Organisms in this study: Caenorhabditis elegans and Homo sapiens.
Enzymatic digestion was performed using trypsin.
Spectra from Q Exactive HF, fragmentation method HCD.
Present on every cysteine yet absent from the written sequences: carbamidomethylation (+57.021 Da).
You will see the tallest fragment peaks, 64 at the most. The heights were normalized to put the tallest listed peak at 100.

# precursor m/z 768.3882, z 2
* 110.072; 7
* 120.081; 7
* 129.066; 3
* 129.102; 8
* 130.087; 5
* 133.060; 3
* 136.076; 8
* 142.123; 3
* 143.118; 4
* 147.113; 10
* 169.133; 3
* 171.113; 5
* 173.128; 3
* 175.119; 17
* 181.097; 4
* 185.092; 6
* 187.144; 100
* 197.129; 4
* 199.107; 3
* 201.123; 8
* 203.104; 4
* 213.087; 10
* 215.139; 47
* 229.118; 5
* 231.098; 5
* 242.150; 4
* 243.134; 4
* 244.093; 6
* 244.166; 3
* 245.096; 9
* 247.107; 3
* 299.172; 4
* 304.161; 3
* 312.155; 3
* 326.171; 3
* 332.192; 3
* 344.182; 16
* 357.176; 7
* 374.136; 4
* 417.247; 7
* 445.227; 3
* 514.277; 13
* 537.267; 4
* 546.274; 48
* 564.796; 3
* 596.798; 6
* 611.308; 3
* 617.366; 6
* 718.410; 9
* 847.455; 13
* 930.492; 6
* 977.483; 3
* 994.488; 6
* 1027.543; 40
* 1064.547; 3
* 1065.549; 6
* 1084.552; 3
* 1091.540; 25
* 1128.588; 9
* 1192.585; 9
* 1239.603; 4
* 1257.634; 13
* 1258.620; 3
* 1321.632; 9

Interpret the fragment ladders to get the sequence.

In neutral form, the 2+ precursor at m/z 768.3882 has a mass of 1534.762 Da.

y series, C-terminal residue first, counted from water plus a proton (19.018):
y1 175.119: +156.101 = R
y2 304.161: +129.042 = E
y3 417.247: +113.086 = L/I
y5 617.366: +200.119 = possibly L/I + S, or T + V (order not shown)
y6 718.410: +101.044 = T
y7 847.455: +129.045 = E
y8 994.488: +147.033 = M(+15.99)
y9 1091.540: +97.052 = P
y10 1192.585: +101.045 = T
y11 1321.632: +129.047 = E
Mass difference, last y ion to MH+: 214.14 = possibly L/I + T (order not shown)

b series, N-terminal end first, starting from the mass of a proton (1.007):
b2 215.139: +214.132 = possibly L/I + T (order not shown)
b3 344.182: +129.043 = E
b4 445.227: +101.045 = T

Putting the steps together: [gap 214.132]ETPM[Oxidation]ET[gap 200.119]LER. This is not a full sequence. L = Leu or Ile.

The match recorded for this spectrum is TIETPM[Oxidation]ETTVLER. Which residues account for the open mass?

Gap 214.132 -> TI (214.132)
Gap 200.119 -> TV (200.116)
Whole peptide: calculated 1534.755 Da, measured 1534.762.

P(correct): 0.99
Peaks accounted for:
175.119: y1
304.161: y2
417.247: y3
617.366: y5
718.410: y6
847.455: y7
994.488: y8
1091.540: y9
546.274: y9++
1192.585: y10
596.798: y10++
1321.632: y11
215.139: b2
344.182: b3
445.227: b4
930.492: y8-CH4SO
1027.543: y9-CH4SO
514.277: y9-CH4SO++
537.267: y9-H2O++
1128.588: y10-CH4SO
564.796: y10-CH4SO++
1257.634: y11-CH4SO
197.129: b2-H2O
326.171: b3-H2O
187.144: a2
171.113: int TP-CO
173.128: int TV-CO
181.097: int TP-H2O
185.092: int TT-H2O
199.107: int TP
201.123: int TV
203.104: int TT
213.087: int ET-H2O
231.098: int ET
243.134: int IE
245.096: int PM[Oxidation]
374.136: int PM[Oxidation]E